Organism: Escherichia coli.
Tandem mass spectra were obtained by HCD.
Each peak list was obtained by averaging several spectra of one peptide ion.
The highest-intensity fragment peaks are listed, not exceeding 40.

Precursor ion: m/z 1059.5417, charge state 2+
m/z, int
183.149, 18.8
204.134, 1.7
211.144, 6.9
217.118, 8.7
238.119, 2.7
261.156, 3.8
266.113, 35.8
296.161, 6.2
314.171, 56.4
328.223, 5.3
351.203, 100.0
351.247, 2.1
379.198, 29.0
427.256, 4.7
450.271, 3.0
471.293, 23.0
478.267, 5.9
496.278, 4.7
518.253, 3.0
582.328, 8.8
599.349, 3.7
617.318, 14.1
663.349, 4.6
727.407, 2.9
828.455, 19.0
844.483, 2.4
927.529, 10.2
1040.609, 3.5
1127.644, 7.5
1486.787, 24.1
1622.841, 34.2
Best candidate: MHARSTGSYSLVTQQPLGGK - very high
Modifications: none; Molecular formula: C90H148N28O29S; From protein: DNA-directed RNA polymerase subunit beta (rpoB, P0A8V2); Position in protein: 1243-1262; Organism: Escherichia coli; Residues whose order the peaks leave open: M1-R4, S5-Y9, P16-L17, G19-K20
Marked peaks: 1622.841 (y16), 471.293 (y5), 828.455 (y8), 927.529 (y9), 582.328 (y6-NH3), 1127.644 (y11), 261.156 (y3), 599.349 (y6), 1040.609 (y10), 727.407 (y7), 204.134 (y2)